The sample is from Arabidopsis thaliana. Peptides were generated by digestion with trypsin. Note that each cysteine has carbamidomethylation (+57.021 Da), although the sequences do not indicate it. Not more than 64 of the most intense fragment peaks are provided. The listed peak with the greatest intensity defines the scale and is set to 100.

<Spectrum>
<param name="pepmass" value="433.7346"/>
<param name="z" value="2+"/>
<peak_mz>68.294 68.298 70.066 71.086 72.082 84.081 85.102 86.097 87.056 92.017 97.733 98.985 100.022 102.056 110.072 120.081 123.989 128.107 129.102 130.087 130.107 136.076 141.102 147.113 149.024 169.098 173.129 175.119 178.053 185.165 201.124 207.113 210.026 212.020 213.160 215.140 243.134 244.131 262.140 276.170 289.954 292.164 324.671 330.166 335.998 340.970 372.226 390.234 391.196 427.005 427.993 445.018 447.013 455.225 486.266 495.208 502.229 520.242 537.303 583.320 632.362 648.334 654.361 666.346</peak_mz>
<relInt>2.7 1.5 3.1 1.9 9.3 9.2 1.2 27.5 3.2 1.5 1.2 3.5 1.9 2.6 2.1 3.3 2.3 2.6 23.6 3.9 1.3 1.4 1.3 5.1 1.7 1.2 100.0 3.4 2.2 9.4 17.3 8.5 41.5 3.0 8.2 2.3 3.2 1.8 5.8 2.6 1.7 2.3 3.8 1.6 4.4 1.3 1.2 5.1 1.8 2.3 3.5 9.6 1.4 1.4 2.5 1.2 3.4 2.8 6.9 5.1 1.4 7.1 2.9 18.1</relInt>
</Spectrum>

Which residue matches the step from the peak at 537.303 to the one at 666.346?
The gap equals 129.043 and corresponds to glutamate (E), which has a residue mass of 129.043.

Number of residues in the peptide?
7 amino acid residues.

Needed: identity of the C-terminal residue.
Residue: lysine (K).

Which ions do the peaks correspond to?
[(84.081, "immonium K-NH3"), (86.097, "immonium L/I"), (102.056, "immonium E"), (120.081, "immonium F"), (129.102, "y1-H2O"), (130.087, "y1-NH3"), (130.107, "y1-H2O iso1"), (147.113, "y1"), (173.129, "a2"), (201.124, "b2"), (215.140, "int IE-CO"), (243.134, "int IE"), (244.131, "y2-H2O"), (262.140, "y2"), (276.170, "int FK"), (324.671, "y5-H2O 2+"), (330.166, "b3"), (372.226, "y3-H2O"), (390.234, "y3"), (391.196, "int FKD"), (520.242, "int EFKD"), (537.303, "y4"), (648.334, "y5-H2O"), (666.346, "y5")]

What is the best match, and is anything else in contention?
SIEFKDK (99%)